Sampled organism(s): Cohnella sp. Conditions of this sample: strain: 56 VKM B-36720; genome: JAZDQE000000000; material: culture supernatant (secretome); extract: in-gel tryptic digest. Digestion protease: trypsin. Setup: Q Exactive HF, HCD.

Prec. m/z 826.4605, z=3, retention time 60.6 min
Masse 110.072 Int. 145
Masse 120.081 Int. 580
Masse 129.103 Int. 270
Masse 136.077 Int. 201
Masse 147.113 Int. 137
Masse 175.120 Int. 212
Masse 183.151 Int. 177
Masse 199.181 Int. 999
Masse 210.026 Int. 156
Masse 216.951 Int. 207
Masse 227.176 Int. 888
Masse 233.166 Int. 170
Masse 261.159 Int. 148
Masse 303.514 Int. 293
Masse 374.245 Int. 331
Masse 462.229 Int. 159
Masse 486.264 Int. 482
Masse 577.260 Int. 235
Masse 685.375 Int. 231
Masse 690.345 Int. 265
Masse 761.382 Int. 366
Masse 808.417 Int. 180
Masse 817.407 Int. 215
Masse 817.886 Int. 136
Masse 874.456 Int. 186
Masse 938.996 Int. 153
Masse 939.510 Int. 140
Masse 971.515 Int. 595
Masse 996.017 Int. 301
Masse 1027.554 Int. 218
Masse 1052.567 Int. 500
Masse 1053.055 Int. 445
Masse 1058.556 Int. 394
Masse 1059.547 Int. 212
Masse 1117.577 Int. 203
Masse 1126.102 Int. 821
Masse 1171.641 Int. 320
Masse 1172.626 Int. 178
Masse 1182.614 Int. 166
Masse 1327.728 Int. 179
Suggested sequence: ILFLNNAINHGVLSPIALDEASR
Match confidence: 0.99
Elemental formula: C111H181N31O33
Source protein: PTS system mannitol-specific EIICB component (KB449_28435, A0ABT6TPX5)
Position in protein: 194-216
Peak labels:
* 110.072 = immonium H
* 120.081 = immonium F
* 175.120 = y1
* 199.181 = a2
* 227.176 = b2
* 233.166 = internal LF-CO
* 261.159 = internal LF
* 374.245 = b3
* 462.229 = y4
* 486.264 = y9++
* 577.260 = y5
* 690.345 = y6
* 761.382 = y7
* 874.456 = y8
* 938.996 = y18++
* 971.515 = y9
* 996.017 = y19++
* 1052.567 = y20++
* 1058.556 = y10
* 1117.577 = y21-NH3++
* 1126.102 = y21++
* 1171.641 = y11
* 1327.728 = y13